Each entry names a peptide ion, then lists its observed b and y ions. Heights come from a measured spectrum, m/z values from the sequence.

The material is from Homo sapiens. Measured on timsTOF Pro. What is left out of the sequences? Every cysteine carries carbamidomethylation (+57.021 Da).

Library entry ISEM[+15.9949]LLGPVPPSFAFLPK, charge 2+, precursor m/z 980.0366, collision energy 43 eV
244.166 70 y2
357.250 40 y3
477.201 100 b4
504.318 44 y4
575.355 86 y5
590.285 31 b5
703.370 55 b6
722.424 15 y6
760.391 83 b7
809.456 71 y7
857.444 14 b8
956.512 56 b9
1003.561 39 y9
1199.682 70 y11
1256.704 19 y12
1482.872 26 y14

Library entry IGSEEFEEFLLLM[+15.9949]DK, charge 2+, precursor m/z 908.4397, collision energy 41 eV
262.140 35 y2
387.187 37 b4
409.175 100 y3
516.230 27 b5
522.259 74 y4
635.343 56 y5
663.298 34 b6
748.427 38 y6
792.341 32 b7
895.496 61 y7
921.384 60 b8
1024.538 22 y8
1068.452 14 b9
1153.581 38 y9
1181.536 12 b10
1294.620 13 b11
1300.649 14 y10
1429.692 16 y11
1558.734 14 y12

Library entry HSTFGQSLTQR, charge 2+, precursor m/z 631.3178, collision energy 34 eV
225.098 54 b2
303.178 35 y2
326.146 22 b3
404.225 47 y3
473.214 54 b4
517.309 42 y4
530.236 36 b5
604.341 39 y5
658.294 69 b6
732.400 49 y6
745.326 22 b7
789.421 68 y7
936.490 100 y8
1037.537 78 y9
1124.569 85 y10

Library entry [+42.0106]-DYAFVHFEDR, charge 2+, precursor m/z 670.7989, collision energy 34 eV
290.146 22 y2
321.108 59 b2
392.145 94 b3
419.188 34 y3
539.214 19 b4
566.257 60 y4
638.282 17 b5
703.316 100 y5
775.341 22 b6
802.384 53 y6
922.409 34 b7
949.453 46 y7
1020.490 22 y8

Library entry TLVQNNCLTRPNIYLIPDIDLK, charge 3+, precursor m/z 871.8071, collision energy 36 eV
215.139 48 b2
260.197 7 y2
314.207 44 b3
350.697 79 y6++
375.224 23 y3
442.266 49 b4
488.308 50 y4
556.309 31 b5
600.811 33 b10++
670.352 16 b6
700.388 100 y6
706.359 34 b12++
707.403 71 y12++
762.901 38 b13++
785.454 34 y13++
813.472 30 y7
830.383 27 b7
835.977 88 y14++
844.433 24 b14++
892.519 15 y15++
900.975 26 b15++
926.556 28 y8
943.467 25 b8
957.517 6 b16++
972.535 16 y16++
1029.556 38 y17++
1044.514 37 b9
1063.557 16 b18++
1086.578 78 y18++
1089.619 43 y9
1150.607 53 y19++
1200.141 47 y20++
1200.615 6 b10
1202.703 6 y10
1256.683 23 y21++
1316.746 16 y11
1413.799 6 y12

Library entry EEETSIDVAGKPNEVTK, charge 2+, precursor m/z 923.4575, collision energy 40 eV
248.160 42 y2
347.229 71 y3
388.135 47 b3
489.183 47 b4
576.215 55 b5
687.367 44 y6
689.299 41 b6
804.326 62 b7
815.462 26 y7
872.484 31 y8
903.394 57 b8
943.521 100 y9
974.431 12 b9
1042.589 51 y10
1157.616 82 y11
1159.548 47 b11
1270.700 23 y12
1357.732 91 y13

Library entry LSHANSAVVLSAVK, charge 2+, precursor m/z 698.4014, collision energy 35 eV
246.181 39 y2
317.218 17 y3
338.182 100 b3
404.250 58 y4
409.219 89 b4
517.334 82 y5
523.262 37 b5
610.294 33 b6
616.403 56 y6
681.331 50 b7
715.471 38 y7
780.400 92 b8
786.508 36 y8
873.540 26 y9
879.468 47 b9
987.583 73 y10
992.552 19 b10
1058.620 43 y11
1079.584 25 b11
1150.621 26 b12
1195.679 13 y12
1249.690 15 b13

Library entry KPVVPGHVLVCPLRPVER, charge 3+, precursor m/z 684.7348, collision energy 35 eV
325.223 17 b3
424.292 45 b4
433.764 25 y7++
500.283 46 y4
578.366 33 b6
593.842 25 b11++
619.856 32 y10++
642.368 40 b12++
669.390 48 y11++
715.425 20 b7
766.430 58 y13++
814.956 100 y14++
825.487 20 b15++
864.491 39 y15++
914.025 32 y16++
927.577 27 b9
939.543 28 b17++
962.551 40 y17++
1125.620 7 y9